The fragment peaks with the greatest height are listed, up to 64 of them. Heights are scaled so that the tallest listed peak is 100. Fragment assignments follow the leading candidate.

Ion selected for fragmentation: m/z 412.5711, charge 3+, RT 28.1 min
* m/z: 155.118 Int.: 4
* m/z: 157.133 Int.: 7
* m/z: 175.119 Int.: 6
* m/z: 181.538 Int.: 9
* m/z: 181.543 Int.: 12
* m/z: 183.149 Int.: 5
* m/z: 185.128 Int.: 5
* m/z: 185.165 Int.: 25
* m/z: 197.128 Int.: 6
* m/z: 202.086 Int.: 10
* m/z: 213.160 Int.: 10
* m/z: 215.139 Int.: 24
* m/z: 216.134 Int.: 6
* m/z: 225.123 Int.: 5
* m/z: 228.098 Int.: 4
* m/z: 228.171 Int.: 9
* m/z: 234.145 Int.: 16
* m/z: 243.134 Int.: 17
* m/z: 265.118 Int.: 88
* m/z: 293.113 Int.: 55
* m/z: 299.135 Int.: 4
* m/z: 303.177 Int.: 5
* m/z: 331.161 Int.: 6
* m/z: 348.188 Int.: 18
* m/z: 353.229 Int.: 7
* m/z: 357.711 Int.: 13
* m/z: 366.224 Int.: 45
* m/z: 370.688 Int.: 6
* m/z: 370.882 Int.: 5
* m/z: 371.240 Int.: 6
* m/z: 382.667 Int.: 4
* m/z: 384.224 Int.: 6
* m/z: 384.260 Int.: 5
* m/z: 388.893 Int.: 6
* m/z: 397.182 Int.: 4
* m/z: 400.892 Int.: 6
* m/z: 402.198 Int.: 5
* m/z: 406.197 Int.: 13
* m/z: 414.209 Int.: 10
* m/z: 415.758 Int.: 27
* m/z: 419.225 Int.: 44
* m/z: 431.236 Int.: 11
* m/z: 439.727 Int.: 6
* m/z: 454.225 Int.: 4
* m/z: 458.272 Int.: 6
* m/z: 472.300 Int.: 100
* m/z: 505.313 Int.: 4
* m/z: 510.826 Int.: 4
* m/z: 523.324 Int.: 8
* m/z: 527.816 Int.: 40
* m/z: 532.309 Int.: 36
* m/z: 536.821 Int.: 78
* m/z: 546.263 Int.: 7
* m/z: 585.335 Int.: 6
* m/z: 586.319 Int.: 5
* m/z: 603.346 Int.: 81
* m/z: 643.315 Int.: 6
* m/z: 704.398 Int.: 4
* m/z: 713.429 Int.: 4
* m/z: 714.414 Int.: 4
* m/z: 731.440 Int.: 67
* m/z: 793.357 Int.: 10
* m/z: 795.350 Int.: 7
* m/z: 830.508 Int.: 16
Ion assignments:
157.13 → internal AL-CO
185.13 → internal AL
185.17 → internal LV-CO
213.16 → internal LV
215.14 → internal EL-CO
216.13 → y2-H2O
225.12 → internal EL-H2O
228.17 → internal VK
234.15 → y2
243.13 → internal EL
265.12 → a2
293.11 → b2
331.16 → y3-NH3
348.19 → y3
357.71 → y7-NH3++
366.22 → y7++
384.26 → internal KALA
402.20 → y4-NH3
406.20 → b3
415.76 → y8++
419.23 → y4
472.30 → y9++
527.82 → y10-H2O++
532.31 → y5
536.82 → y10++
585.34 → y6-H2O
586.32 → y6-NH3
603.35 → y6
704.40 → b6
713.43 → y7-H2O
714.41 → y7-NH3
731.44 → y7
830.51 → y8
Best hit: YELVKALANSK (0.99)
Modifications: none
Precursor error: -0.5 ppm
Intensity explained: 82%
From protein: 26S proteasome non-ATPase regulatory subunit 5 (PSMD5, Q16401)
Residues: 457-467
Species: Homo sapiens
Precursor neutral mass: 1234.691 Da
Stretches of unproven order: S10-K11

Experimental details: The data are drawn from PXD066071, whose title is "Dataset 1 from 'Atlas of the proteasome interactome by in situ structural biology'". Sample: Homo sapiens. Experimental condition: treatment: in situ SDA crosslinking with UV; fraction: SEC fraction 9. The digesting enzyme was trypsin. The spectra were recorded on Orbitrap Eclipse.